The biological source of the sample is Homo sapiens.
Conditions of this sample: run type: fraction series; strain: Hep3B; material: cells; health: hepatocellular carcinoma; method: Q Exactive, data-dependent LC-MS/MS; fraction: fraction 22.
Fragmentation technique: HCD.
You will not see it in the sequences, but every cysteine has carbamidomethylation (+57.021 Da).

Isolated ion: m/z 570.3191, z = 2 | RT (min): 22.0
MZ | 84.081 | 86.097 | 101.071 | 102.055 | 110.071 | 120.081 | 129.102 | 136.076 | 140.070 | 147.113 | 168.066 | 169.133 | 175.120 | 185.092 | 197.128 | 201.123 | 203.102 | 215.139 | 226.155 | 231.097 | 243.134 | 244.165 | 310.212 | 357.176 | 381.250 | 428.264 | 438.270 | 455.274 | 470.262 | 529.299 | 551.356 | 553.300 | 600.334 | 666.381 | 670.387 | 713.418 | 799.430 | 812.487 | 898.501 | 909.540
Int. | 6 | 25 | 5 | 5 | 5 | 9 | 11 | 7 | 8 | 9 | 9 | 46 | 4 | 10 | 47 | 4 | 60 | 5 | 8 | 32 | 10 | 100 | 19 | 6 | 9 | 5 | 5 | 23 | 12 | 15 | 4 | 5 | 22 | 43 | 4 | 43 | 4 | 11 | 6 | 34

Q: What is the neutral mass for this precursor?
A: M = (m/z − 1.00728) × 2 = 1138.624 Da.

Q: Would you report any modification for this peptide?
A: No, nothing to report.

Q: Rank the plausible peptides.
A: TEPVIAGLDPK
Estimated probability: 99%

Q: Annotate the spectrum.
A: 84.081 = imm K-NH3, 86.097 = imm L/I, 102.055 = imm E, 129.102 = y1-H2O, 147.113 = y1, 169.133 = internal PV-CO, 197.128 = internal PV, 203.102 = a2, 226.155 = y2-H2O, 231.097 = b2, 244.165 = y2, 310.212 = internal PVI, 357.176 = internal AGLD, 381.250 = internal PVIA, 438.270 = internal PVIAG, 455.274 = y9^2, 529.299 = y5, 551.356 = internal PVIAGL, 600.334 = y6, 713.418 = y7, 812.487 = y8, 909.540 = y9

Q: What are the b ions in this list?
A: b2.

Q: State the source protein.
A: Proteasome subunit beta type-3 (PSMB3, P49720), residues 105 to 115.

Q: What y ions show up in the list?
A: y1, y2, y5, y6, y7, y8 and y9.

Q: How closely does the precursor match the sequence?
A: Error in ppm: +0.2 (calculated m/z 570.3190).